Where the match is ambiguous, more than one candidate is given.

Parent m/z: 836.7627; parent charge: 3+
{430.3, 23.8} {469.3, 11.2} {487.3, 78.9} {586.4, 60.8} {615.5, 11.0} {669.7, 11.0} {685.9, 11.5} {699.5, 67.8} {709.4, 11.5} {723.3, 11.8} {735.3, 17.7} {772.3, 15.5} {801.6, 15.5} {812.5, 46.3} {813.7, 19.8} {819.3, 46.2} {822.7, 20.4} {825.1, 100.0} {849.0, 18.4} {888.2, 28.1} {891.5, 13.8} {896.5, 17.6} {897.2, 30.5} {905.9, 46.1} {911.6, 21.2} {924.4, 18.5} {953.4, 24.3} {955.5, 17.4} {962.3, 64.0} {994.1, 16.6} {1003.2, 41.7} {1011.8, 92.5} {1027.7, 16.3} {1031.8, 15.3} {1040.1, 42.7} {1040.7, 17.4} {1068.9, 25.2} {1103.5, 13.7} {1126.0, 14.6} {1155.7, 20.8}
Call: QAMK(+8)DAGLTNSDIDEVILVGGSTR(+10), fairly confident
Mods: a heavy SILAC label on K4 and a heavy SILAC label on R24
Molecular formula: C91[13C]12H176N24[15N]6O39S
Explained intensity: 56%
Cleavages seen: 9 of 23
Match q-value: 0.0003
Species: Staphylococcus aureus
Neutral mass: 2507.266 Da
Order not fixed by the main ion series: Q1-I13, S22-R24
Assignments:
{430.3, 23.8} [y(4)] {469.3, 11.2} [y(5)-H2O] {487.3, 78.9} [y(5)] {586.4, 60.8} [y(6)] {615.5, 11.0} [unknown] {669.7, 11.0} [unknown] {685.9, 11.5} [unknown] {699.5, 67.8} [y(7)] {709.4, 11.5} [unknown] {723.3, 11.8} [unknown] {735.3, 17.7} [unknown] {772.3, 15.5} [unknown] {801.6, 15.5} [unknown] {812.5, 46.3} [y(8)] {813.7, 19.8} [y(8) M+1] {819.3, 46.2} [unknown] {822.7, 20.4} [unknown] {825.1, 100.0} [unknown] {849.0, 18.4} [b(16)++] {888.2, 28.1} [unknown] {891.5, 13.8} [unknown] {896.5, 17.6} [b(17)-H2O++ or a(9)] {897.2, 30.5} [unknown] {905.9, 46.1} [b(17)++] {911.6, 21.2} [y(9)] {924.4, 18.5} [unknown] {953.4, 24.3} [unknown] {955.5, 17.4} [unknown] {962.3, 64.0} [b(18)++] {994.1, 16.6} [unknown] {1003.2, 41.7} [unknown] {1011.8, 92.5} [b(19)++] {1027.7, 16.3} [unknown] {1031.8, 15.3} [unknown] {1040.1, 42.7} [b(20)++] {1040.7, 17.4} [y(10)] {1068.9, 25.2} [b(21)++] {1103.5, 13.7} [unknown] {1126.0, 14.6} [unknown] {1155.7, 20.8} [y(11)]

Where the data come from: Taxonomy: Staphylococcus aureus subsp. aureus str. Newman. The sample: strain: Newman; material: cells; medium: chemically defined medium without methionine; treatment: methionine addition after methionine deprivation; dose: 10 mM methionine. The enzyme used for digestion was trypsin. Low-resolution MS/MS; allow 0.5 m/z on fragment masses.